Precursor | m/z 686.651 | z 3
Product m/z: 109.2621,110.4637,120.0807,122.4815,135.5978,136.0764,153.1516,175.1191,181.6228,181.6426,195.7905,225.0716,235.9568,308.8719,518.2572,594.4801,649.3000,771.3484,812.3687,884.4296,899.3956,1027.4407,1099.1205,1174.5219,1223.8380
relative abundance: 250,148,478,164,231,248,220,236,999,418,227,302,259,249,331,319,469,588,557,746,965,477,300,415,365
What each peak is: 175.12 [y1]; 518.26 [y4]; 649.30 [y5]; 812.37 [y6]; 899.40 [y7]; 1174.52 [y9]; 771.35 [b8]; 884.43 [b9]; 120.08 [imm F]; 136.08 [imm Y]
Peptide: KGDPAGNMLFQSYMVEDR (0.90)
PTMs: none | Calculated mass: 2056.9346 Da | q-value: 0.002 | Stretches of unproven order: K1-M8, F10-Q11, V15-D17

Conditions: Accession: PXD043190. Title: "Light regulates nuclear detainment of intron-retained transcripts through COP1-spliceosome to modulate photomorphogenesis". The biological source of the sample is Arabidopsis thaliana. Sample details: genotype: DCS3 overexpression (HA tag); treatment: immunoprecipitation bait DCS3 (HA tag). Peptides were generated by digestion with trypsin. MS/MS on Orbitrap Fusion, fragmentation by HCD.